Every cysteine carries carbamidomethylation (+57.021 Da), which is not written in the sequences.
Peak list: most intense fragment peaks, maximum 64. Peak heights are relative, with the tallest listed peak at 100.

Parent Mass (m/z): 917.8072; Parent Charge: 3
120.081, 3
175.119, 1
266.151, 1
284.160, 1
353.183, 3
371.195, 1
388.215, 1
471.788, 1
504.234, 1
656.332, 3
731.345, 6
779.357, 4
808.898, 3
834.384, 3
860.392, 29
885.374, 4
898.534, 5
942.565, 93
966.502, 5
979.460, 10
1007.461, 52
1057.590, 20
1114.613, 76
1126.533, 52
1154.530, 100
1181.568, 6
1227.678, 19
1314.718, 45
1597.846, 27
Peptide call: RQW[+31.9898]VEEFFPSVSLGDPTLETLLR
Confidence in the match: 0.35
Runners-up: another sequence or form [0.65]
Precursor neutral mass: 2750.400 Da
Annotation:
120.081, 3 = immonium F
175.119, 1 = y(1)
266.151, 1 = PSV-H2O internal
284.160, 1 = PSV internal
353.183, 3 = unassigned
371.195, 1 = PSVS internal
388.215, 1 = unassigned
471.788, 1 = y(8)^2+
504.234, 1 = b(7)^2+
656.332, 3 = unassigned
731.345, 6 = b(5)
779.357, 4 = unassigned
808.898, 3 = unassigned
834.384, 3 = unassigned
860.392, 29 = b(6)
885.374, 4 = unassigned
898.534, 5 = unassigned
942.565, 93 = y(8)
966.502, 5 = unassigned
979.460, 10 = a(7)
1007.461, 52 = b(7)
1057.590, 20 = y(9)
1114.613, 76 = y(10)
1126.533, 52 = a(8)
1154.530, 100 = b(8)
1181.568, 6 = unassigned
1227.678, 19 = unassigned
1314.718, 45 = y(12)
1597.846, 27 = unassigned

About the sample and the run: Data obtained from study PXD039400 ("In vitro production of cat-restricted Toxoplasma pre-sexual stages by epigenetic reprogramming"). The study covers Homo sapiens and Toxoplasma gondii RH. The sample: strain: RH AP2XII-1 mAID / AP2XI-2 mAID; material: infected human foreskin fibroblast cells; genotype: AP2XII-1 and AP2XI-2 conditional double knockdown (auxin-inducible degron); treatment: indole-3-acetic acid (AP2 depletion); time: 48 h; medium: DMEM with 10% fetal bovine serum. Proteolytic enzyme: trypsin. Instrument used: Q Exactive HF.